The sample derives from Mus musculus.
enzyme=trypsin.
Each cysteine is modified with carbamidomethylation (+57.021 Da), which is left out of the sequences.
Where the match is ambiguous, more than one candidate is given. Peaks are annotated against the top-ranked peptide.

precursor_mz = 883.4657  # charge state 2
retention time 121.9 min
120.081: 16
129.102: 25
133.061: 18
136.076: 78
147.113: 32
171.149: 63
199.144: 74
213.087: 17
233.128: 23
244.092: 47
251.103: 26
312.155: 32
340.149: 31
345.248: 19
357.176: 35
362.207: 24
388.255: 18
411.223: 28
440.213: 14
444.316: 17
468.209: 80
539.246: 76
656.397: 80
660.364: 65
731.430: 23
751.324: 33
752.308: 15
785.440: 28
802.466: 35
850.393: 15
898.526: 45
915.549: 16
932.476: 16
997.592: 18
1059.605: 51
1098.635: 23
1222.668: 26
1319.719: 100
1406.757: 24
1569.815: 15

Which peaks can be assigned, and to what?
468.209  b4
656.397  y6
539.246  b5
898.526  y8
357.176  int LDQ
751.324  b7-H2O
147.113  y1
312.155  a3
340.149  b3
411.223  int PDVV
785.440  y7
129.102  y1-H2O
1098.635  y10
345.248  y3
997.592  y9
444.316  y4
850.393  b8-H2O
752.308  b7-NH3
440.213  a4

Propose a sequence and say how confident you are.
(pyro)-QLDQAETVLEPDVVVK (99%)

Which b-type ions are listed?
b3, b4 and b5.